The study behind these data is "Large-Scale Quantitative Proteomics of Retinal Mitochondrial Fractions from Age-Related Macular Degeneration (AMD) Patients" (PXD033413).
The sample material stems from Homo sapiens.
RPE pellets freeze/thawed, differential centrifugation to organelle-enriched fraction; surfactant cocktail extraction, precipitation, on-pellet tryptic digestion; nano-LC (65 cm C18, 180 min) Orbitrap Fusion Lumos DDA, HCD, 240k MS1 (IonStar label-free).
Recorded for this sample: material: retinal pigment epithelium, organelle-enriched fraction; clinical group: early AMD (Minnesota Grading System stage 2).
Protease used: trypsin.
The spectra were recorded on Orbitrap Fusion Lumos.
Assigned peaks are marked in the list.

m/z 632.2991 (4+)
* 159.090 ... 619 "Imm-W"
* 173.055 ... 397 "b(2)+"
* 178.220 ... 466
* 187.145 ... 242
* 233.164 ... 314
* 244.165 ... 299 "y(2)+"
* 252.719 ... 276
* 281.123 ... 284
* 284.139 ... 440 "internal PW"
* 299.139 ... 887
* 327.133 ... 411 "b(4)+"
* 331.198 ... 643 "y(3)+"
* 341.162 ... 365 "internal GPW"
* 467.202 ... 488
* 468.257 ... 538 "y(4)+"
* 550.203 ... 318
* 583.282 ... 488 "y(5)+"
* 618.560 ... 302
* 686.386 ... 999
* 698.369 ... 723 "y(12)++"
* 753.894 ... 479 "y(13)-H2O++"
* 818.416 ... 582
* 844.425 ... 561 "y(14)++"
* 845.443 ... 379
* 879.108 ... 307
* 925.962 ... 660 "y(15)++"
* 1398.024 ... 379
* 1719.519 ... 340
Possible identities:
1. GDGPWYYYETIDKELIDHSPK (prob. 90%)
Formula: C117H164N26O37
Monoisotopic mass: 2525.1751 Da
Mass error: -3.1 ppm
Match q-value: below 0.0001
Source protein: NADH dehydrogenase [ubiquinone] 1 beta subcomplex subunit 5, mitochondrial (NDUFB5, O43674)
Residues: 164-184
Species: Homo sapiens
Measured neutral mass: 2525.167 Da
Residues the ladder does not order: G1-D2, G3-P4, W5-Y6, Y8-E9, T10-I16, P20-K21